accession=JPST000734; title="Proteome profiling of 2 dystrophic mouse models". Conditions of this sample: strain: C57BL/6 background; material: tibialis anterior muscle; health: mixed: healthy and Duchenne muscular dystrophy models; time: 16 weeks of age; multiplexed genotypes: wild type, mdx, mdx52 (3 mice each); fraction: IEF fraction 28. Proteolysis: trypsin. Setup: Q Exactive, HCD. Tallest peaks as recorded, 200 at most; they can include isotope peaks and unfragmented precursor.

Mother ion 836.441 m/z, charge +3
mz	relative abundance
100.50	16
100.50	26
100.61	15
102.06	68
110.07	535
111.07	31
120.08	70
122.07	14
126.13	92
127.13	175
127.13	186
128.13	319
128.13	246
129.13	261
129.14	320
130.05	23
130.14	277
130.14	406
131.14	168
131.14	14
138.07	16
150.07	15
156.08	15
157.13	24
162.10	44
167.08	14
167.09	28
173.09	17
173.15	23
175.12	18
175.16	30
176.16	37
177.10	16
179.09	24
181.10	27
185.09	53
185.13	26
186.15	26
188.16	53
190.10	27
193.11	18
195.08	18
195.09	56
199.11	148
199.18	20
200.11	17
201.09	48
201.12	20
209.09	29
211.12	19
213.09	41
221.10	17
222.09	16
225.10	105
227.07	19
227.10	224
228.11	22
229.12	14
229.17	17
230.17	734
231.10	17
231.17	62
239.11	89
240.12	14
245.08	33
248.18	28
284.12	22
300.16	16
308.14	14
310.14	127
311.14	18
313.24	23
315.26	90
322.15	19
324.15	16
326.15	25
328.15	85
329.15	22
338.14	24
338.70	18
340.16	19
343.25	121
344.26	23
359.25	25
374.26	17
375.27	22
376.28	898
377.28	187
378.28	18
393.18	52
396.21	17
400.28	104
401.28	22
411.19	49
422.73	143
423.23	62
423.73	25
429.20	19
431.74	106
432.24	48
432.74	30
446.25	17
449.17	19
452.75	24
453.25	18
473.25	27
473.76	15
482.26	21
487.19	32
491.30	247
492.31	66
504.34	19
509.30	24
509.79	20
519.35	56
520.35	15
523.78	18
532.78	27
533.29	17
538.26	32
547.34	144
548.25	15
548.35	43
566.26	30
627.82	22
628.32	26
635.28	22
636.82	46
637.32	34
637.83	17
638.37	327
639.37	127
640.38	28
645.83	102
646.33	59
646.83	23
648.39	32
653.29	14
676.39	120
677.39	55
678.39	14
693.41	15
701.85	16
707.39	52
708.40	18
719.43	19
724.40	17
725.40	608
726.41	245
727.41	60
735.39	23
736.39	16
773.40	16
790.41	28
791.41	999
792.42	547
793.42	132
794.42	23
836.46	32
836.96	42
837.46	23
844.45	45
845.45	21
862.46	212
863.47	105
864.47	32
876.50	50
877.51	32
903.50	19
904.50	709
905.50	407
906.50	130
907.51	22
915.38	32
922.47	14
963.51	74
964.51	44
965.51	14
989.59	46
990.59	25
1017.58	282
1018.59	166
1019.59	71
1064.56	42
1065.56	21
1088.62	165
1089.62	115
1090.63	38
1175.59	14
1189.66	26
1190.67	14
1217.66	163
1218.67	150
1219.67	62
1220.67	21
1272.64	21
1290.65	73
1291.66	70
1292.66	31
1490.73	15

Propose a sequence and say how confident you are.
(tmt)-LGFEDLIAEPETTHSFDK(tmt), probability 0.99

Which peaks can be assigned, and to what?
102.06: imm(E), 110.07: imm(H), 111.07: imm(H) isotope, 120.08: imm(F), 126.13: reporter, 127.13: reporter, 127.13: reporter, 128.13: reporter, 128.13: reporter, 129.13: reporter, 129.14: reporter, 130.14: reporter, 130.14: reporter, 131.14: reporter, 131.14: reporter, 157.13: internal IA-CO, 173.09: internal AE-CO, 185.13: internal IA, 199.11: internal EP-CO, 200.11: internal EP-CO isotope, 201.09: internal AE, 201.12: internal DL-CO, 209.09: internal EP-H2O, 211.12: internal TH-CO, 213.09: internal ET-H2O, 221.10: internal TH-H2O, 225.10: internal HS, 227.07: internal ED-H2O, 227.10: internal EP, 228.11: internal EP isotope, 229.12: internal DL, 230.17: tag ion, 231.10: internal ET, 231.17: tag ion isotope, 239.11: internal TH, 240.12: internal TH isotope, 245.08: internal ED, 308.14: internal THS-H2O, 310.14: internal PET-H2O, 311.14: internal PET-H2O isotope, 315.26: a1, 322.15: internal TTH-H2O, 326.15: internal THS, 328.15: internal PET, 329.15: internal PET isotope, 340.16: internal TTH, 343.25: b1, 344.26: b1 isotope, 359.25: y1-NH3, 376.28: y1, 377.28: y1 isotope, 378.28: y1 2nd isotope, 400.28: b2, 401.28: b2 isotope, 422.73: y5-H2O 2+, 423.23: y5-H2O 2+ isotope, 423.73: y5-H2O 2+ 2nd isotope, 429.20: internal PETT, 431.74: y5 2+, 432.24: y5 2+ isotope, 432.74: y5 2+ 2nd isotope, 449.17: internal GFED, 473.25: y6-H2O 2+, 473.76: y6-H2O 2+ isotope, 482.26: y6 2+, 487.19: internal HSFD, 491.30: y2, 492.31: y2 isotope, 519.35: a3, 520.35: a3 isotope, 523.78: y7-H2O 2+, 532.78: y7 2+, 533.29: y7 2+ isotope, 547.34: b3, 548.35: b3 isotope, 566.26: internal PETTH, 636.82: y9-H2O 2+, 637.32: y9-H2O 2+ isotope, 637.83: y9-H2O 2+ 2nd isotope, 638.37: y3, 639.37: y3 isotope, 640.38: y3 2nd isotope, 645.83: y9 2+, 646.33: y9 2+ isotope, 646.83: y9 2+ 2nd isotope, 648.39: a4, 653.29: internal PETTHS, 676.39: b4, 677.39: b4 isotope, 678.39: b4 2nd isotope, 707.39: y4-H2O, 708.40: y4-H2O isotope, 725.40: y4, 726.41: y4 isotope, 727.41: y4 2nd isotope, 773.40: b5-H2O, 791.41: b5, 792.42: b5 isotope, 793.42: b5 2nd isotope, 794.42: b5 3rd isotope, 844.45: y5-H2O, 845.45: y5-H2O isotope, 862.46: y5, 863.47: y5 isotope, 864.47: y5 2nd isotope, 876.50: a6, 877.51: a6 isotope, 904.50: b6, 905.50: b6 isotope, 906.50: b6 2nd isotope, 907.51: b6 3rd isotope, 963.51: y6, 964.51: y6 isotope, 965.51: y6 2nd isotope, 989.59: a7, 990.59: a7 isotope, 1017.58: b7, 1018.59: b7 isotope, 1019.59: b7 2nd isotope, 1064.56: y7, 1065.56: y7 isotope, 1088.62: b8, 1089.62: b8 isotope, 1090.63: b8 2nd isotope, 1175.59: y8-H2O, 1189.66: a9, 1190.67: a9 isotope, 1217.66: b9, 1218.67: b9 isotope, 1219.67: b9 2nd isotope, 1220.67: b9 3rd isotope, 1272.64: y9-H2O, 1290.65: y9, 1291.66: y9 isotope, 1292.66: y9 2nd isotope, 1490.73: y11

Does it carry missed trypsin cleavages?
There are none.